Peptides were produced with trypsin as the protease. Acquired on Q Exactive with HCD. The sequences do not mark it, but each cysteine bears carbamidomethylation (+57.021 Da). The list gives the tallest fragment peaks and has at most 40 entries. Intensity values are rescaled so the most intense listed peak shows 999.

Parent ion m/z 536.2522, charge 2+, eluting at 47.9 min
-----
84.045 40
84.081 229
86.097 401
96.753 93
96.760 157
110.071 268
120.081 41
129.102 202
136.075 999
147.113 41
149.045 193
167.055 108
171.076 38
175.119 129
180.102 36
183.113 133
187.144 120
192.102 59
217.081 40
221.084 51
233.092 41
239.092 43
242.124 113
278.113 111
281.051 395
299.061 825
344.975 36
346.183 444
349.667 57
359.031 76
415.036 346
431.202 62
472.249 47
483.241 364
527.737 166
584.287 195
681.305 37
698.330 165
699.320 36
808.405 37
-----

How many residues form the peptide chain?
9 residues in total.

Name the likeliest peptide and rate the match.
(pyro)-QVYNTHGNR [almost certain, 99%]

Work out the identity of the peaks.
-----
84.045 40 [a1+]
84.081 229 [unknown]
86.097 401 [unknown]
96.753 93 [unknown]
96.760 157 [unknown]
110.071 268 [Imm-H]
120.081 41 [unknown]
129.102 202 [unknown]
136.075 999 [Imm-Y]
147.113 41 [unknown]
149.045 193 [unknown]
167.055 108 [unknown]
171.076 38 [unknown]
175.119 129 [y1+]
180.102 36 [unknown]
183.113 133 [a2+]
187.144 120 [unknown]
192.102 59 [unknown]
217.081 40 [unknown]
221.084 51 [unknown]
233.092 41 [unknown]
239.092 43 [unknown]
242.124 113 [y4++]
278.113 111 [int(YN)]
281.051 395 [unknown]
299.061 825 [unknown]
344.975 36 [unknown]
346.183 444 [y3+]
349.667 57 [y6++]
359.031 76 [unknown]
415.036 346 [unknown]
431.202 62 [y7++]
472.249 47 [unknown]
483.241 364 [y4+]
527.737 166 [prec-NH3++]
584.287 195 [y5+]
681.305 37 [y6-NH3+]
698.330 165 [y6+]
699.320 36 [unknown]
808.405 37 [unknown]
-----

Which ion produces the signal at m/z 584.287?
mz=584.287; ion=y5+; description=the last 5 residues (THGNR), charge 1+

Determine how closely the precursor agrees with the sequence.
Theoretical m/z = 536.2520, thus error = +0.5 ppm.

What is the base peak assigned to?
m/z 136.075 is due to Imm-Y, that is, the immonium ion of tyrosine.

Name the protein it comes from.
Eukaryotic translation initiation factor 3 subunit D (TRIADDRAFT_20515, B3RPZ1, Trichoplax adhaerens), residues 110 to 118.